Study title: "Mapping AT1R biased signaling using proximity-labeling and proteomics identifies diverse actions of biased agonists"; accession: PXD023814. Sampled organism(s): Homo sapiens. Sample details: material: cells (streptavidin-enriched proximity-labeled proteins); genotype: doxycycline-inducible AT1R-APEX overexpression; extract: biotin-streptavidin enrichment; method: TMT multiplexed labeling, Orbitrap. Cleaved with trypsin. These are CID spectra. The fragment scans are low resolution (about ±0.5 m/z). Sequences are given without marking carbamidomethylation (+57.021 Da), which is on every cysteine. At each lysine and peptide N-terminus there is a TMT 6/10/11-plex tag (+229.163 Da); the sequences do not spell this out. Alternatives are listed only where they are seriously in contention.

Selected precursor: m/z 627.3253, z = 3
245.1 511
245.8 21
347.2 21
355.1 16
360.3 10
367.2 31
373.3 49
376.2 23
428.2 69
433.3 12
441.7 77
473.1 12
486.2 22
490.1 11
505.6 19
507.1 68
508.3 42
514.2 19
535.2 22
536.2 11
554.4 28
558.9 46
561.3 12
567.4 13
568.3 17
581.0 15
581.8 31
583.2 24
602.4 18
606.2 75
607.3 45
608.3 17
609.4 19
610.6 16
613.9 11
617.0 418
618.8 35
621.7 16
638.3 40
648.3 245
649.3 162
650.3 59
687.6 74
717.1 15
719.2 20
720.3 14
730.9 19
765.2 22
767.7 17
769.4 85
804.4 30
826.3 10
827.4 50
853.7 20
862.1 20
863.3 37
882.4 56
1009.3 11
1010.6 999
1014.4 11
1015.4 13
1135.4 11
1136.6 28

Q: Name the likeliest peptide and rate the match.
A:
* SAFLPPGDFLVCGDR	99%

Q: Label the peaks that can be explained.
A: 347.2 y3, 606.2 y5, 617.0 y11++, 535.2 b3, 648.3 b4, 687.6 b11++